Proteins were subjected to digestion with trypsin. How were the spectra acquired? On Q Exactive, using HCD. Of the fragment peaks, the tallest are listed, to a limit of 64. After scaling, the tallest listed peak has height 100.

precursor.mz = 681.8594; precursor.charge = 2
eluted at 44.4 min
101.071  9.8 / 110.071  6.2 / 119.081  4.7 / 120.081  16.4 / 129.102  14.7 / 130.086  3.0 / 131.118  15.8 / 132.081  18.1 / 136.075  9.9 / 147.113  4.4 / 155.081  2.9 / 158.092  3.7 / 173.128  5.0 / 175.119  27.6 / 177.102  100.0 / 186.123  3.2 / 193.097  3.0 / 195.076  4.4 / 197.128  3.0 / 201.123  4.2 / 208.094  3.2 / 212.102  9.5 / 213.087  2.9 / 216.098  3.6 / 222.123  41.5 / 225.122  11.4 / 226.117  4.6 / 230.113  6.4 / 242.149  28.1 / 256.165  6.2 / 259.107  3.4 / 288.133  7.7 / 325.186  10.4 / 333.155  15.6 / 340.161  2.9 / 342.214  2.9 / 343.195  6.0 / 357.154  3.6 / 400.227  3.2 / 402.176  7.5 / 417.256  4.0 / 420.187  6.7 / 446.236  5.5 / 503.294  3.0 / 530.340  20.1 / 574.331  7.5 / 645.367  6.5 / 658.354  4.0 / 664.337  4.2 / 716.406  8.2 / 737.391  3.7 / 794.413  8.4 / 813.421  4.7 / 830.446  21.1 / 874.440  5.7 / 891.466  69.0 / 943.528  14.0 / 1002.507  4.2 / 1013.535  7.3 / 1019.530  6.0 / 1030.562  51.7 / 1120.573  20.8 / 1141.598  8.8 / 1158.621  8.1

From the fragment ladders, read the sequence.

For the precursor at m/z 681.8594 in charge state 2+, the neutral mass is 1361.704 Da.

y series (read from the C-terminus; start 19.018, water plus a proton):
y1 175.119: +156.101 = R
y3 417.256: +242.137 = a gap that may be E + L/I, or K + N (this step gives no order)
y4 530.340: +113.084 = L/I
y5 645.367: +115.027 = D
y6 716.406: +71.039 = A
y7 830.446: +114.040 = N
y8 943.528: +113.082 = L/I
y9 1030.562: +87.034 = S
y10 1158.621: +128.059 = Q
How far from the last y ion to MH+? 204.09 = F with the terminal +57.02

b series | from N-terminus | start H+ (1.007):
b? 333.155: +332.148 = residues left unassigned
b? 420.187: +87.032 = S

These singly charged ions give only part of the sequence: [Carbamidomethyl]-FQSLNADL(242.137 Da)R. L stands for leucine or isoleucine, which have the same mass.

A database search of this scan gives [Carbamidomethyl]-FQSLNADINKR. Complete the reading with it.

- NK: calculated 242.138, observed 242.137
Its calculated mass is 1361.705 Da, and the precursor gives 1361.704.

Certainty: 85%
Marked peaks: 101.071: imm(Q); 120.081: imm(F); 158.092: y1-NH3; 173.128: SL-CO internal; 175.119: y1; 177.102: a1; 201.123: SL internal; 216.098: QS internal; 333.155: b2; 400.227: y3-NH3; 402.176: b3-H2O; 417.256: y3; 420.187: b3; 530.340: y4; 645.367: y5; 716.406: y6; 813.421: y7-NH3; 830.446: y7; 943.528: y8; 1013.535: y9-NH3; 1030.562: y9; 1141.598: y10-NH3; 1158.621: y10